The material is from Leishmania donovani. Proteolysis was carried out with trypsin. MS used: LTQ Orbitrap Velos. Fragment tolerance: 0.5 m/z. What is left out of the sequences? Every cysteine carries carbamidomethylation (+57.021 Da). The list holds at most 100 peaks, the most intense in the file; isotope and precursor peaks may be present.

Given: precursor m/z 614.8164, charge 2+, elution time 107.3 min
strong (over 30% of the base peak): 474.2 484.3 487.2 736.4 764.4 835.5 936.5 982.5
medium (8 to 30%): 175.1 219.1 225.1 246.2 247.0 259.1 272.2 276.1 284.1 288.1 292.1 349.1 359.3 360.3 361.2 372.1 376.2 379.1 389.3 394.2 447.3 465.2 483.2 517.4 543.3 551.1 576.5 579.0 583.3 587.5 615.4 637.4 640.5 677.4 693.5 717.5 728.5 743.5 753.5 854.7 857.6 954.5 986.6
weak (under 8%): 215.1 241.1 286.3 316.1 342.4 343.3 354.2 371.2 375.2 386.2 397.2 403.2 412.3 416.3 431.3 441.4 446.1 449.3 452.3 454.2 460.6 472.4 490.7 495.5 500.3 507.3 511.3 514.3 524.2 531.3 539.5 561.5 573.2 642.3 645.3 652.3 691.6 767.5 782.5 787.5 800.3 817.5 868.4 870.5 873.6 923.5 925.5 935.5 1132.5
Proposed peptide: VFFASCGAITR
P(correct): 99%
PTMs: only the fixed ones; Elemental formula: C55H85N15O15S; Error: +9.1 ppm; Bonds covered: 8 of 10; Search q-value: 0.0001; Order taken from the database: V1-F2, G7-A8
Ion assignments: 175.1: y(1)+; 276.1: y(2)+; 389.3: y(3)+; 517.4: y(5)+; 677.4: y(6)+; 764.4: y(7)+; 835.5: y(8)+; 982.5: y(9)+; 247.0: b(2)+; 394.2: b(3)+; 465.2: b(4)+; 371.2: y(3)-H2O+; 500.3: y(5)-NH3+; 817.5: y(8)-H2O+; 376.2: b(3)-H2O+; 447.3: b(4)-H2O+; 935.5: b(9)-H2O+; 219.1: a(2)+; 925.5: a(9)+; 259.1: y(2)-NH3+ or y(5)++